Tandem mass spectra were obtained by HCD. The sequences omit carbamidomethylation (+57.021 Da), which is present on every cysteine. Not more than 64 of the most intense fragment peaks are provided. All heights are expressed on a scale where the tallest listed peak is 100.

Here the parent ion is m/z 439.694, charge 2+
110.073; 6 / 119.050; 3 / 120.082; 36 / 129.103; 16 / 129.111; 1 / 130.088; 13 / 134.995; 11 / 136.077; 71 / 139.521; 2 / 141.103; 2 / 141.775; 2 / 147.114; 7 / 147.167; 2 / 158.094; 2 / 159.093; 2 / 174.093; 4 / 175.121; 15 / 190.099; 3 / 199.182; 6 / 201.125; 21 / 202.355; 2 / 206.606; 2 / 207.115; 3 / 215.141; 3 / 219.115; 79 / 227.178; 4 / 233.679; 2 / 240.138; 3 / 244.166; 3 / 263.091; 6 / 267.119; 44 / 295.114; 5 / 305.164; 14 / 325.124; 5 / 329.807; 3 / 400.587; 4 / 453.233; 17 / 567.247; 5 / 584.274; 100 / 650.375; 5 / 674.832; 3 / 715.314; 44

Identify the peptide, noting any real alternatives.
YMMMFR
Estimated confidence: 95%

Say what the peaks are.
584.274 is y4, 136.077 is Y immonium, 267.119 is a2, 715.314 is y5, 120.082 is F immonium, 453.233 is y3, 175.121 is y1, 305.164 is y2-NH3, 263.091 is int(MM), 295.114 is b2, 567.247 is y4-NH3, 158.094 is y1-NH3

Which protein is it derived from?
Protein Aster-B (GRAMD1B, Q3KR37), residues 193 to 198.

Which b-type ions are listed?
b2.

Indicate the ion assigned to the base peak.
That's y4 at m/z 584.274, in other words the last 4 residues (MMFR), charge 1+.